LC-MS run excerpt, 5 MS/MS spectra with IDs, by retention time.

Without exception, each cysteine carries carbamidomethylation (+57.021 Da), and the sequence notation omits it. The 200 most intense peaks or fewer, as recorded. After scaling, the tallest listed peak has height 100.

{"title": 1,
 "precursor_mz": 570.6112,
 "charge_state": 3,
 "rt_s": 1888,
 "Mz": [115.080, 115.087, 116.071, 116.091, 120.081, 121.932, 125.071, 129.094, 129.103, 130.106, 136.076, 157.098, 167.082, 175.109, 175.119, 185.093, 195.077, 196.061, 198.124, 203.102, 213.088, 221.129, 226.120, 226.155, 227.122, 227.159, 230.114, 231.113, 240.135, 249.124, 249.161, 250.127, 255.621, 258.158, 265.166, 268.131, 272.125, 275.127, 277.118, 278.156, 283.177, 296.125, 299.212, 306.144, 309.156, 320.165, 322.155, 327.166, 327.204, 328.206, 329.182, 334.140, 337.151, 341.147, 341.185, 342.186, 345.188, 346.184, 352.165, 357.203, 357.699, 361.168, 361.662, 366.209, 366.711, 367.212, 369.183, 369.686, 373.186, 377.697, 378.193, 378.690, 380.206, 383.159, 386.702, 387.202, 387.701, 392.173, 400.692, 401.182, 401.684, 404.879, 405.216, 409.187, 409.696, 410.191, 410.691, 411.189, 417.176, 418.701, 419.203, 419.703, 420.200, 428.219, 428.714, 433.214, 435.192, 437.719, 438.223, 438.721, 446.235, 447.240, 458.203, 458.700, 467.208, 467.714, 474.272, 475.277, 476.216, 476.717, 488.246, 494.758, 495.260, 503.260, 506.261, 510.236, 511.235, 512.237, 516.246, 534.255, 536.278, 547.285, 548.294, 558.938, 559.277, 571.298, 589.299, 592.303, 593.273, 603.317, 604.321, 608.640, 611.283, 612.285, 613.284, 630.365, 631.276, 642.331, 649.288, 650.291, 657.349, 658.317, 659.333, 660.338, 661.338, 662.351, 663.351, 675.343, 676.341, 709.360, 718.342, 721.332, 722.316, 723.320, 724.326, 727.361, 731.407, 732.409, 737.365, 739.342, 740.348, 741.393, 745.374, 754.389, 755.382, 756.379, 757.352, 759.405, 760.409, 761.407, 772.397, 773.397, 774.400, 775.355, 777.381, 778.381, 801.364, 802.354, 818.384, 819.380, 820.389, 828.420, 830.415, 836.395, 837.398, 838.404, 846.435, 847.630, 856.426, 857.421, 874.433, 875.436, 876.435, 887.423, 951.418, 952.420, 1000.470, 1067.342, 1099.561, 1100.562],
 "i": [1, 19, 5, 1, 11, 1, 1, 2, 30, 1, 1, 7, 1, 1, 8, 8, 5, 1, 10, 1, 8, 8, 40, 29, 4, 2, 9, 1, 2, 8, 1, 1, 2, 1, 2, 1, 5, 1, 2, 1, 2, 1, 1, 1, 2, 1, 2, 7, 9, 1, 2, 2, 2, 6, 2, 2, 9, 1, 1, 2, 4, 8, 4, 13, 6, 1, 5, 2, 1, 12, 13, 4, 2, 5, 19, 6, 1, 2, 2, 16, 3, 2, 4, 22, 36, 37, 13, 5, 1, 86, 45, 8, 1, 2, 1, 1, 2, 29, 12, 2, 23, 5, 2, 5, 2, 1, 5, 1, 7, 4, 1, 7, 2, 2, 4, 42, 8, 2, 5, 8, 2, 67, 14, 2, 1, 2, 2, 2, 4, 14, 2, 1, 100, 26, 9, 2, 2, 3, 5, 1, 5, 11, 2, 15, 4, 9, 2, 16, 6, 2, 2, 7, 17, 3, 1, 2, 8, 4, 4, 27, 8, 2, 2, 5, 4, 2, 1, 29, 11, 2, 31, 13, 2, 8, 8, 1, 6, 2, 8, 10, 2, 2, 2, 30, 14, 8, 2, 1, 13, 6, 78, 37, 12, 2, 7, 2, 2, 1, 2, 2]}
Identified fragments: y1 = 175.119 | y2 = 322.155 | y3 = 409.187 | y4 = 510.236 | y4²⁺ = 255.621 | y5 = 611.283 | y5²⁺ = 306.144 | y6 = 739.342 | y7 = 836.395 | y7²⁺ = 418.701 | y8 = 951.418 | y8²⁺ = 476.216 | b2 = 226.155 | b3 = 327.204 | b4 = 474.272 | b5 = 603.317 | b6 = 660.338 | b7 = 759.405 | b7²⁺ = 380.206 | b8 = 874.433 | b8²⁺ = 437.719 | y2-CH4SO = 258.158 | y3-CH4SO = 345.188 | y4-CH4SO = 446.235 | y5-CH4SO = 547.285 | y5-H2O = 593.273 | y6-CH4SO = 675.343 | y6-H2O = 721.332 | y6-NH3 = 722.316 | y6-H2O²⁺ = 361.168 | y6-NH3²⁺ = 361.662 | y7-CH4SO = 772.397 | y7-H2O = 818.384 | y7-CH4SO²⁺ = 386.702 | y7-H2O²⁺ = 409.696 | y7-NH3²⁺ = 410.191 | y8-CH4SO = 887.423 | y8-H2O²⁺ = 467.208 | b6-H2O = 642.331 | b7-H2O = 741.393 | b8-H2O = 856.426 | b8-H2O²⁺ = 428.714 | a3 = 299.212 | a7 = 731.407 | a8 = 846.435 | internal GV-CO = 129.103 | internal GV = 157.098 | internal TT-CO = 175.109 | internal DP-CO = 185.093 | internal PQ-CO = 198.124 | internal TT = 203.102 | internal DP = 213.088 | internal TF-CO = 221.129 | internal PQ = 226.120 | internal QT = 230.114 | internal TF-H2O = 231.113 | internal TF = 249.124 | internal GVD = 272.125 | internal FE = 277.118 | internal PQT-H2O = 309.156 | internal PQT = 327.166 | internal FEG = 334.140 | internal DPQ = 341.147 | internal TFEG = 435.192 | internal KTFE = 506.261 | immonium F = 120.081 | internal GV-CO isotope = 130.106 | internal PQ isotope = 227.122 | b2 isotope = 227.159 | internal TF isotope = 250.127 | b3 isotope = 328.206 | y7-CH4SO²⁺ isotope = 387.202 | y7-CH4SO²⁺ 2nd isotope = 387.701 | y7-NH3²⁺ isotope = 410.691 | y7-NH3²⁺ 2nd isotope = 411.189 | y7²⁺ isotope = 419.203 | y7²⁺ 2nd isotope = 419.703 | b8²⁺ isotope = 438.223 | b8²⁺ 2nd isotope = 438.721 | y4-CH4SO isotope = 447.240 | y8-H2O²⁺ isotope = 467.714 | b4 isotope = 475.277 | y8²⁺ isotope = 476.717 | y4 isotope = 511.235 | y4 2nd isotope = 512.237 | b5 isotope = 604.321 | y5 isotope = 612.285 | y5 2nd isotope = 613.284 | b6 isotope = 661.338 | y6-CH4SO isotope = 676.341 | y6-NH3 isotope = 723.320 | y6-NH3 2nd isotope = 724.326 | a7 isotope = 732.409 | y6 isotope = 740.348 | b7 isotope = 760.409 | b7 2nd isotope = 761.407 | y7-CH4SO isotope = 773.397 | y7-CH4SO 2nd isotope = 774.400 | y7 isotope = 837.398 | y7 2nd isotope = 838.404 | b8 isotope = 875.436 | b8 2nd isotope = 876.435 | y8 isotope = 952.420
Call: PKTFEGVDPQTTSM[Oxidation]R
Reliability: 99%
Theoretical neutral mass: 1708.8090 Da
Matched intensity: 80%
Order not fixed by the main ion series: P1-K2

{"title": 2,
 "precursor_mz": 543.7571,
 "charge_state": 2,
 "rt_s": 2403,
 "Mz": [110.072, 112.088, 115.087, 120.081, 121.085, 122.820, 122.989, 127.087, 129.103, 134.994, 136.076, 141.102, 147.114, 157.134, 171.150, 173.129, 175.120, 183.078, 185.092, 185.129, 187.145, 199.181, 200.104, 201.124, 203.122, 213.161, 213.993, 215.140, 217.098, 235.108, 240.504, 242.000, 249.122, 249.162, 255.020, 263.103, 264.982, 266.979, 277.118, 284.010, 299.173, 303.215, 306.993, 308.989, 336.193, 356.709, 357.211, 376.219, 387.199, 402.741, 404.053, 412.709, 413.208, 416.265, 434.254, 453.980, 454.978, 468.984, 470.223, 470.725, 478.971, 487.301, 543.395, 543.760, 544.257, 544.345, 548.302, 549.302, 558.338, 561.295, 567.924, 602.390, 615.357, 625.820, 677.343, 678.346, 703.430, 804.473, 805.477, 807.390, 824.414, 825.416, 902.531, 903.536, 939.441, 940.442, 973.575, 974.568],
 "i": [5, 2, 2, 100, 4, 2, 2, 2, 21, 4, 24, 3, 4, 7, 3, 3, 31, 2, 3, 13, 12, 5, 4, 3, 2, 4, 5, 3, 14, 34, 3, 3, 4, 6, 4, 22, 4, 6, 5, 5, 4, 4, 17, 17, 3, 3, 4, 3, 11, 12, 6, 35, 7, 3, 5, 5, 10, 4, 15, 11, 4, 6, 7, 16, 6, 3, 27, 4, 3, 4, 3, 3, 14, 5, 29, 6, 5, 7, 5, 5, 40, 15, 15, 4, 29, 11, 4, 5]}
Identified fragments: y1 = 175.120 | y2 = 303.215 | y3 = 434.254 | y4 = 548.302 | y5 = 677.343 | y6 = 824.414 | y6²⁺ = 412.709 | y7 = 939.441 | y7²⁺ = 470.223 | b2 = 263.103 | y6-NH3 = 807.390 | a2 = 235.108 | precursor²⁺ = 543.760 | internal FE-CO = 249.122 | internal FE = 277.118 | immonium R-NH3 = 112.088 | immonium F = 120.081 | immonium F isotope = 121.085 | y6²⁺ isotope = 413.208 | y7²⁺ isotope = 470.725 | precursor²⁺ isotope = 544.257 | y4 isotope = 549.302 | y5 isotope = 678.346 | y6 isotope = 825.416 | y7 isotope = 940.442
Call: FDFENMKR
Reliability: 99%
Theoretical neutral mass: 1085.4964 Da
Matched intensity: 55%
Order not fixed by the main ion series: none

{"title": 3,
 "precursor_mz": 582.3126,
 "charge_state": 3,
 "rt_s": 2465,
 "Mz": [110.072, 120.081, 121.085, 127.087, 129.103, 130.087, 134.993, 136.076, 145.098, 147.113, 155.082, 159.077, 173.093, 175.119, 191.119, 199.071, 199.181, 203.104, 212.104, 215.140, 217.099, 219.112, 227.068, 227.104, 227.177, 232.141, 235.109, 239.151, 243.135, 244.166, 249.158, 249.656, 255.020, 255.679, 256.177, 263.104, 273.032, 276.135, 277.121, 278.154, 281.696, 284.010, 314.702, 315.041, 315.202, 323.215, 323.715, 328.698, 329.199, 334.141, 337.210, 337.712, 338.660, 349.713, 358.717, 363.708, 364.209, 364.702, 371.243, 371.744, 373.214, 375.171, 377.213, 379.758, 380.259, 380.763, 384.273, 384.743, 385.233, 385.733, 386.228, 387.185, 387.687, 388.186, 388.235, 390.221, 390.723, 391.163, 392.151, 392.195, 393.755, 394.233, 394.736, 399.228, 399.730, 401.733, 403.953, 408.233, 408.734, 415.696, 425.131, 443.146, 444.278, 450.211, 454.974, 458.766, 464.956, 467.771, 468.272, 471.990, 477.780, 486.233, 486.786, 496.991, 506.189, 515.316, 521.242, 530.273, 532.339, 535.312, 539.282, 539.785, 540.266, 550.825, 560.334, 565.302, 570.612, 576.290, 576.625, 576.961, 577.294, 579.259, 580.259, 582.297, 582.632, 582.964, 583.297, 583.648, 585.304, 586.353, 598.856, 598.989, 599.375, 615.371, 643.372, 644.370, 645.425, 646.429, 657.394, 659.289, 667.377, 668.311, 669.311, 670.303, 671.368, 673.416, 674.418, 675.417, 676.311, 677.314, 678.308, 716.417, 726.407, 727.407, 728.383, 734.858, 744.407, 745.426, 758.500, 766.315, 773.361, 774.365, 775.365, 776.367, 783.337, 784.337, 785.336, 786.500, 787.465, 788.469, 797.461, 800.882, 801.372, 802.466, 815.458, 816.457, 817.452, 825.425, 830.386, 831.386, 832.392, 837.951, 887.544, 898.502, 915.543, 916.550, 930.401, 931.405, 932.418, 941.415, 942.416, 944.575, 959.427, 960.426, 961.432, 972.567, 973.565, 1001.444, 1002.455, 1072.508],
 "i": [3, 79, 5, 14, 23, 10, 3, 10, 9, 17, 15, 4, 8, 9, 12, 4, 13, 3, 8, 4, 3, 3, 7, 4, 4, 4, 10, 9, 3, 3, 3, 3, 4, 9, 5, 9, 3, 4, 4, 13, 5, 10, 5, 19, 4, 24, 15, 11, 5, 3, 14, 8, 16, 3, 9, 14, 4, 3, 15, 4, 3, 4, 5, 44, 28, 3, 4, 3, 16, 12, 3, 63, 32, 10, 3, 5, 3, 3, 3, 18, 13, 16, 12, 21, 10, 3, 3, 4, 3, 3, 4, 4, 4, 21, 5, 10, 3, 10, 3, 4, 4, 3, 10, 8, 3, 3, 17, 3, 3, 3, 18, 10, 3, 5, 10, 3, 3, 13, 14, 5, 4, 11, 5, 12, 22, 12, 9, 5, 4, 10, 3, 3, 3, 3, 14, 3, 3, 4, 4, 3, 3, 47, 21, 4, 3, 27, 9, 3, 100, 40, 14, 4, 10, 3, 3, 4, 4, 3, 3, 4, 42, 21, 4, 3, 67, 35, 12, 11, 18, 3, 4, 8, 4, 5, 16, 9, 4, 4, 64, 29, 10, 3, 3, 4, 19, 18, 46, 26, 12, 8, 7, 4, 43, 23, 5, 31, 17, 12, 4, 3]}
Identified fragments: y1 = 175.119 | y2 = 232.141 | y4 = 450.211 | y5 = 579.259 | y6 = 676.311 | y6²⁺ = 338.660 | y7 = 773.361 | y7²⁺ = 387.185 | y8 = 830.386 | y8²⁺ = 415.696 | y9 = 959.427 | y10 = 1072.508 | b4 = 560.334 | b5 = 673.416 | b5²⁺ = 337.210 | b6 = 786.500 | b6²⁺ = 393.755 | b7 = 915.543 | b8 = 972.567 | b8²⁺ = 486.786 | b9²⁺ = 535.312 | y4-NH3²⁺ = 217.099 | y6-NH3 = 659.289 | y9-H2O = 941.415 | b5-NH3²⁺ = 328.698 | b8-H2O²⁺ = 477.780 | a4 = 532.339 | a5 = 645.425 | a7 = 887.544 | a8 = 944.575 | internal GP-CO = 127.087 | internal GP = 155.082 | internal LL-CO = 199.181 | internal LE-CO = 215.140 | internal PE = 227.104 | internal LL = 227.177 | internal LE = 243.135 | internal FQ = 276.135 | immonium F = 120.081 | immonium F isotope = 121.085 | b5-NH3²⁺ isotope = 329.199 | b5²⁺ isotope = 337.712 | y7²⁺ isotope = 387.687 | y7²⁺ 2nd isotope = 388.186 | y5 isotope = 580.259 | b5 isotope = 674.418 | b5 2nd isotope = 675.417 | y6 isotope = 677.314 | y7 isotope = 774.365 | y7 2nd isotope = 775.365 | y7 3rd isotope = 776.367 | y8 isotope = 831.386 | y8 2nd isotope = 832.392 | b7 isotope = 916.550 | y9-H2O isotope = 942.416 | y9 isotope = 960.426 | y9 2nd isotope = 961.432 | b8 isotope = 973.565
Call: KRFQLLEGPPESMGR
Reliability: 99%
Theoretical neutral mass: 1743.9090 Da
Matched intensity: 43%
Order not fixed by the main ion series: K1-Q4, S12-M13

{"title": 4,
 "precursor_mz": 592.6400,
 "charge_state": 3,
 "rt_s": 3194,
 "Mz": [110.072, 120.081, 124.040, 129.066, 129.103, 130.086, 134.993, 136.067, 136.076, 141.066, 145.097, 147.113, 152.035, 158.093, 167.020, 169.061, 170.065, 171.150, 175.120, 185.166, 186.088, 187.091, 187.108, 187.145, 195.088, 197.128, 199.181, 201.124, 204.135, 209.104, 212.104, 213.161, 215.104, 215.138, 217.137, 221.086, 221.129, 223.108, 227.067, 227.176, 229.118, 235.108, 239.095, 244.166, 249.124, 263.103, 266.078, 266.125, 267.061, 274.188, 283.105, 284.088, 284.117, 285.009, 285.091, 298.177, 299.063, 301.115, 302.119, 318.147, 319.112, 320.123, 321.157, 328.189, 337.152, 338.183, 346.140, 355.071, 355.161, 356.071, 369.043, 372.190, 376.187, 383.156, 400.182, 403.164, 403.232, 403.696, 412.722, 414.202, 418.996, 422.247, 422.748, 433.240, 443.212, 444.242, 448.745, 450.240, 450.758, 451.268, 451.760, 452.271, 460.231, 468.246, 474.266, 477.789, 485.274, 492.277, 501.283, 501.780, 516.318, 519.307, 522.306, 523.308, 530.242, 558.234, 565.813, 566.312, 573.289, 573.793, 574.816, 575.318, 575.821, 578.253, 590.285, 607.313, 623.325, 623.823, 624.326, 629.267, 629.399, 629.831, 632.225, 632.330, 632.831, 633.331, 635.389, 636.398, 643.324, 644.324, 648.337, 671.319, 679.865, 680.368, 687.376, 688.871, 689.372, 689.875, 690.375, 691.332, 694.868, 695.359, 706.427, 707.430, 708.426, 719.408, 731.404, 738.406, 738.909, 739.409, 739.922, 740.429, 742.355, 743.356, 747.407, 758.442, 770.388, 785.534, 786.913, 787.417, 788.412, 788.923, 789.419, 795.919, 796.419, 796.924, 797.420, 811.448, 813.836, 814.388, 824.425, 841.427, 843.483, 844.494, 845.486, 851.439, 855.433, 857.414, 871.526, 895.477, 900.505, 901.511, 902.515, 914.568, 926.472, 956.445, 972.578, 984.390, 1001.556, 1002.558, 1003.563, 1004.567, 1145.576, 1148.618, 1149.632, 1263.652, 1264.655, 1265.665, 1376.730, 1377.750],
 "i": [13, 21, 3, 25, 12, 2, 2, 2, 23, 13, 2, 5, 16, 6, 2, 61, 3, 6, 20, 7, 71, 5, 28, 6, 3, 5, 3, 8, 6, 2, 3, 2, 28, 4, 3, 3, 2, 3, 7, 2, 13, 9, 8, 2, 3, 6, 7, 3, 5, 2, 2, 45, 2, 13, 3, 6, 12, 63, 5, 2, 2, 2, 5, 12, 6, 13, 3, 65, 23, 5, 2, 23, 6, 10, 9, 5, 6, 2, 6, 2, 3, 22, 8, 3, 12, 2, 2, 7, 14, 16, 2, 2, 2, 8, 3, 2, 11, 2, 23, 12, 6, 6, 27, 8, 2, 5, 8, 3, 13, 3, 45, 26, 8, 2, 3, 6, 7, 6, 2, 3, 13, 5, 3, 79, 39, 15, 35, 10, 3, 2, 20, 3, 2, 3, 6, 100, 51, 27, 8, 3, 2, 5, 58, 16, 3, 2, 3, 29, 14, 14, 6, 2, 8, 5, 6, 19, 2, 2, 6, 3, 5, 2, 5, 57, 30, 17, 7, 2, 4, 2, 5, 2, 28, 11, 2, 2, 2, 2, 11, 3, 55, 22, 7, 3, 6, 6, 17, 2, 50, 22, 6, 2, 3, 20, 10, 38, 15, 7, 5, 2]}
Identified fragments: y1 = 175.120 | y2 = 338.183 | y3 = 451.268 | y4 = 522.306 | y5 = 635.389 | y6 = 706.427 | y7 = 843.483 | y7²⁺ = 422.247 | y8 = 900.505 | y8²⁺ = 450.758 | y9 = 1001.556 | y9²⁺ = 501.283 | y10 = 1148.618 | y10²⁺ = 574.816 | y11 = 1263.652 | y11²⁺ = 632.330 | y12 = 1376.730 | y12²⁺ = 688.871 | y13²⁺ = 738.406 | y14²⁺ = 795.919 | b2 = 186.088 | b3 = 301.115 | b4 = 400.182 | y2-NH3 = 321.157 | y9-H2O²⁺ = 492.277 | y10-H2O²⁺ = 565.813 | y11-H2O²⁺ = 623.325 | y12-H2O²⁺ = 679.865 | y14-H2O²⁺ = 786.913 | y15-NH3²⁺ = 851.439 | b2-NH3 = 169.061 | b3-H2O = 283.105 | b3-NH3 = 284.088 | b4-NH3 = 383.156 | a2 = 158.093 | a4 = 372.190 | internal VI-CO = 185.166 | internal DV-CO = 187.108 | internal GH = 195.088 | internal ID-CO = 201.124 | internal HA = 209.104 | internal VI = 213.161 | internal DV = 215.104 | internal FT-CO = 221.129 | internal ID = 229.118 | internal DF-CO = 235.108 | internal FT = 249.124 | internal DF = 263.103 | internal GHA = 266.125 | internal DVI = 328.189 | internal IDF = 376.187 | internal DVID = 443.212 | immonium H = 110.072 | immonium F = 120.081 | immonium Y = 136.076 | b2-NH3 isotope = 170.065 | b2 isotope = 187.091 | b3-NH3 isotope = 285.091 | b3 isotope = 302.119 | y7²⁺ isotope = 422.748 | y3 isotope = 452.271 | y9²⁺ isotope = 501.780 | y4 isotope = 523.308 | y10-H2O²⁺ isotope = 566.312 | y10²⁺ isotope = 575.318 | y10²⁺ 2nd isotope = 575.821 | y11-H2O²⁺ isotope = 623.823 | y11-H2O²⁺ 2nd isotope = 624.326 | y11²⁺ isotope = 632.831 | y11²⁺ 2nd isotope = 633.331 | y5 isotope = 636.398 | y12-H2O²⁺ isotope = 680.368 | y12²⁺ isotope = 689.372 | y12²⁺ 2nd isotope = 689.875 | y12²⁺ 3rd isotope = 690.375 | y6 isotope = 707.430 | y13²⁺ isotope = 738.909 | y13²⁺ 2nd isotope = 739.409 | y14-H2O²⁺ isotope = 787.417 | y14²⁺ isotope = 796.419 | y14²⁺ 2nd isotope = 796.924 | y14²⁺ 3rd isotope = 797.420 | y7 isotope = 844.494 | y8 isotope = 901.511 | y8 2nd isotope = 902.515 | y9 isotope = 1002.558 | y9 2nd isotope = 1003.563 | y9 3rd isotope = 1004.567 | y11 isotope = 1264.655 | y11 2nd isotope = 1265.665
Call: GQDVIDFTGHALALYR
Reliability: 99%
Theoretical neutral mass: 1774.9002 Da
Matched intensity: 73%
Order not fixed by the main ion series: G1-Q2

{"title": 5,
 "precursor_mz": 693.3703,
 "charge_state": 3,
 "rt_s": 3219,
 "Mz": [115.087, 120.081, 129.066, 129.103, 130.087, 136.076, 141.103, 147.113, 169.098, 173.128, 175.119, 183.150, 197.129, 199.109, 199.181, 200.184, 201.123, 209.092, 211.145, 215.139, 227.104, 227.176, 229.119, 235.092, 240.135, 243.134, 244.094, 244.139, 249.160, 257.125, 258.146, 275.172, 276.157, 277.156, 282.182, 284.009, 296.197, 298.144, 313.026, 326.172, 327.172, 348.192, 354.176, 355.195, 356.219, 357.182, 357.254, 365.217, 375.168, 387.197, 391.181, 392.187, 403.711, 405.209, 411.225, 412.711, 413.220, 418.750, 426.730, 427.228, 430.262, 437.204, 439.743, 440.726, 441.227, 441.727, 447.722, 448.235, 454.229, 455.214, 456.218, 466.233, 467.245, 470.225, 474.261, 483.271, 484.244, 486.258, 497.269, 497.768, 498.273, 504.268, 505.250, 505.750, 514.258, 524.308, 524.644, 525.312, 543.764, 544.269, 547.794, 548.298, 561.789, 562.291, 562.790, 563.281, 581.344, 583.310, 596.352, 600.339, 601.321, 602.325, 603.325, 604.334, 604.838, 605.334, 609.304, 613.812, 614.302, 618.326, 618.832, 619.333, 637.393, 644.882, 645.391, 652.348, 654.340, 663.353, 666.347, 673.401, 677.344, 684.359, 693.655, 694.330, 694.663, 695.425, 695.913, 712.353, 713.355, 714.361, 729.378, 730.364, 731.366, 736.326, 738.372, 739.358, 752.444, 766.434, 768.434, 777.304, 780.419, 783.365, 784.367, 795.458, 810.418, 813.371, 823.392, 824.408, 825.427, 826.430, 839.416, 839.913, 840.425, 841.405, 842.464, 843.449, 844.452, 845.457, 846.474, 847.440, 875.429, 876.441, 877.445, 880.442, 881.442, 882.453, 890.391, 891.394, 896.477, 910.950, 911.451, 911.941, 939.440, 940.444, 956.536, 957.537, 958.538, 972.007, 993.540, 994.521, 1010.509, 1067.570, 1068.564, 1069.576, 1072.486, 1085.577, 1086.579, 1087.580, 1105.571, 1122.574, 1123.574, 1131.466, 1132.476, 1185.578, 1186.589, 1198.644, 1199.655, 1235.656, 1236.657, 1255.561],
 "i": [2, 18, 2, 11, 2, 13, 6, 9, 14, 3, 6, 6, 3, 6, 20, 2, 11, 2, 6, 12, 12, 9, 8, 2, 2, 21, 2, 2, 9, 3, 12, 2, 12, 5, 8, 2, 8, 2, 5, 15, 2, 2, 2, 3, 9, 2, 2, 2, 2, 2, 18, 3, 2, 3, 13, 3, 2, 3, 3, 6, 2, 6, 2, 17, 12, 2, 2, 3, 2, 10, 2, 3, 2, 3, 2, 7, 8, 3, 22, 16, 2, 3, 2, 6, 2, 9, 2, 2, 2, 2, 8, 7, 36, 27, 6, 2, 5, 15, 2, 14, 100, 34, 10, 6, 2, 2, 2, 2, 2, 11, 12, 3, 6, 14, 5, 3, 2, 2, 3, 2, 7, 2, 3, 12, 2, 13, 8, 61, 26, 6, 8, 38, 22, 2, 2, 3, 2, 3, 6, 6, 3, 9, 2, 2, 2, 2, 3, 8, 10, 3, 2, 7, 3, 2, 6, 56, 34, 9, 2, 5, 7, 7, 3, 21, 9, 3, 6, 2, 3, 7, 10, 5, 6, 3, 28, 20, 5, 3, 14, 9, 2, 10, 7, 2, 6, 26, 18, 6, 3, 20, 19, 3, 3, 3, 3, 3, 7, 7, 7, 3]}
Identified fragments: y1 = 147.113 | y2 = 276.157 | y3 = 391.181 | y4 = 504.268 | y5 = 601.321 | y6 = 730.364 | y7 = 843.449 | y8 = 956.536 | y9 = 1085.577 | b2 = 227.104 | b3 = 355.195 | b4 = 484.244 | b5 = 583.310 | b6 = 712.353 | b7²⁺ = 405.209 | b8 = 880.442 | b8²⁺ = 440.726 | b9²⁺ = 497.269 | b10 = 1122.574 | b10²⁺ = 561.789 | b11 = 1235.656 | b11²⁺ = 618.326 | y1-H2O = 129.103 | y1-NH3 = 130.087 | y2-H2O = 258.146 | y4-H2O = 486.258 | y7-H2O²⁺ = 413.220 | y9-H2O = 1067.570 | b2-H2O = 209.092 | b3-H2O²⁺ = 169.098 | b4-H2O = 466.233 | a2 = 199.109 | a6 = 684.359 | internal PI-CO = 183.150 | internal LL-CO = 199.181 | internal EV-CO = 201.123 | internal PI = 211.145 | internal LE-CO = 215.139 | internal LL = 227.176 | internal EV = 229.119 | internal LE = 243.134 | internal PAL = 282.182 | internal VEP = 326.172 | internal LEL = 356.219 | internal EPAL = 411.225 | internal EVEP = 455.214 | internal PALEL = 524.308 | internal PALELL = 637.393 | internal LL-CO isotope = 200.184 | internal LE isotope = 244.139 | internal VEP isotope = 327.172 | y3 isotope = 392.187 | b8²⁺ isotope = 441.227 | b8²⁺ 2nd isotope = 441.727 | internal EVEP isotope = 456.218 | b9²⁺ isotope = 497.768 | b9²⁺ 2nd isotope = 498.273 | internal PALEL isotope = 525.312 | b10²⁺ isotope = 562.291 | b10²⁺ 2nd isotope = 562.790 | y5 isotope = 602.325 | y5 2nd isotope = 603.325 | y5 3rd isotope = 604.334 | b11²⁺ isotope = 618.832 | b11²⁺ 2nd isotope = 619.333 | b6 isotope = 713.355 | b6 2nd isotope = 714.361 | y6 isotope = 731.366 | y7 isotope = 844.452 | y7 2nd isotope = 845.457 | b8 isotope = 881.442 | b8 2nd isotope = 882.453 | y8 isotope = 957.537 | y8 2nd isotope = 958.538 | y9-H2O isotope = 1068.564 | y9-H2O 2nd isotope = 1069.576 | y9 isotope = 1086.579 | y9 2nd isotope = 1087.580 | b10 isotope = 1123.574 | b11 isotope = 1236.657
Call: PEKEVEPALELLEPIDQ[Deamidated]K
Reliability: 99%
Theoretical neutral mass: 2077.0831 Da
Matched intensity: 68%
Order not fixed by the main ion series: P1-E2

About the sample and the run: The material is from Homo sapiens. Fragmented by HCD.